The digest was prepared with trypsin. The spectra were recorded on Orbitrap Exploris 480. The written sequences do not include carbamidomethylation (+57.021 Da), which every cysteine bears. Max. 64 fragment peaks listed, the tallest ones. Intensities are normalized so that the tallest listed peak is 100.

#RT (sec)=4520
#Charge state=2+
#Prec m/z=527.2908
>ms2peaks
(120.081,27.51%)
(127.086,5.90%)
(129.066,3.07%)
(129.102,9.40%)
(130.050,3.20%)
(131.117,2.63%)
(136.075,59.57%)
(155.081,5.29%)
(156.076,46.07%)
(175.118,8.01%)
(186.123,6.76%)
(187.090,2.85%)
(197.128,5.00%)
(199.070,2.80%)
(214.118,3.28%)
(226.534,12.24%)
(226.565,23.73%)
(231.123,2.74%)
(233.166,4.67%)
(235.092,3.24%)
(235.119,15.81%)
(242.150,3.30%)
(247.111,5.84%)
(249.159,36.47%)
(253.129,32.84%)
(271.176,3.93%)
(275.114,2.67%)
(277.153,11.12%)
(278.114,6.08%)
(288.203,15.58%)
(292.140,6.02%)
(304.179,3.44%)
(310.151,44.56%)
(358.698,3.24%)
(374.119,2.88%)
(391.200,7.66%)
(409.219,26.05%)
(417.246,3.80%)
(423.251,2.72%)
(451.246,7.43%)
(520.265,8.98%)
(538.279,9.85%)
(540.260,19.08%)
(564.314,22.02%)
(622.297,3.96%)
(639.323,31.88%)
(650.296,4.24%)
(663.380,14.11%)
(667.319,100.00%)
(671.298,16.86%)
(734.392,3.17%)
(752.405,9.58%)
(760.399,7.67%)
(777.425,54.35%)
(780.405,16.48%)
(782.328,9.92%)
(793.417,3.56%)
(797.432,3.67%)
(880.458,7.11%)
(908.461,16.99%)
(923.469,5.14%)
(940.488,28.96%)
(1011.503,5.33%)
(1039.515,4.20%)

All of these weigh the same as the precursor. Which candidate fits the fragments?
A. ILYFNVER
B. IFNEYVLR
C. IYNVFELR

Candidate C.

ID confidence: 0.99
Explained peaks:
120.08,imm. F
136.08,imm. Y
175.12,y1
249.16,a2
271.18,y2-NH3
277.15,b2
288.20,y2
391.20,b3
417.25,y3
564.31,y4
663.38,y5
760.40,y6-NH3
777.43,y6
923.47,y7-NH3
940.49,y7